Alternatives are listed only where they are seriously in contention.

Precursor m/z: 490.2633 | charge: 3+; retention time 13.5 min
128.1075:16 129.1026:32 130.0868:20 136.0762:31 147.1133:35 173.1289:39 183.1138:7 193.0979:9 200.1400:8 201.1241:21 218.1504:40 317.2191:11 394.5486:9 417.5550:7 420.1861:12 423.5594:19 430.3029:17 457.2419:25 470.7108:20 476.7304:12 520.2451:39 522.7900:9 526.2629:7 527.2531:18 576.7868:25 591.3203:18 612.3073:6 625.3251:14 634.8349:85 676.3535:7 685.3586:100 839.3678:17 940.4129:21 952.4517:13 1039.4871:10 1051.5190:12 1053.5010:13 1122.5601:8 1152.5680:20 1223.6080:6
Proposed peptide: VTSHDREVDIVAK - 98%
Modified residues: none
Theoretical neutral mass: 1467.7682 Da
Explained intensity: 71%
Source protein: Golgi-associated RAB2 interactor protein 3 (GARIN3, Q8TC56)
Neutral mass: 1467.768 Da
Residues the ladder does not order: D5-D9
Annotated peaks:
- 685.3586: y12 2+
- 634.8349: y11 2+
- 218.1504: y2
- 520.2451: b9 2+
- 173.1289: a2
- 147.1133: y1
- 129.1026: y1-H2O
- 576.7868: b10 2+
- 457.2419: y12 3+
- 201.1241: b2
- 130.0868: y1-NH3
- 1152.5680: b10
- 423.5594: y11 3+
- 591.3203: y10 2+
- 430.3029: y4
- 317.2191: y3
- 1039.4871: b9
- 522.7900: y9 2+
- 394.5486: y10 3+
- 200.1400: y2-H2O
- 183.1138: b2-H2O
- 676.3535: y12-H2O 2+

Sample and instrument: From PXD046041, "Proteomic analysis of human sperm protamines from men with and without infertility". The analysed material came from Homo sapiens. The study assesses protamine isoforms and post-translational modifications in human sperm to find how they differ in infertile men with reduced sperm motility or low sperm count. Sperm from fertile normozoospermic men, infertile asthenozoospermic men and infertile oligoasthenoteratozoospermic men were analysed by top-down and bottom-up LC-MS. These bottom-up runs digest gel-isolated protamine bands with trypsin, chymotrypsin or elastase. Sample conditions: material: sperm; extract: acid-extracted protamines, gel bands of protamine 1 and 2. Protein digestion was performed with trypsin. Acquired on Orbitrap Fusion Lumos.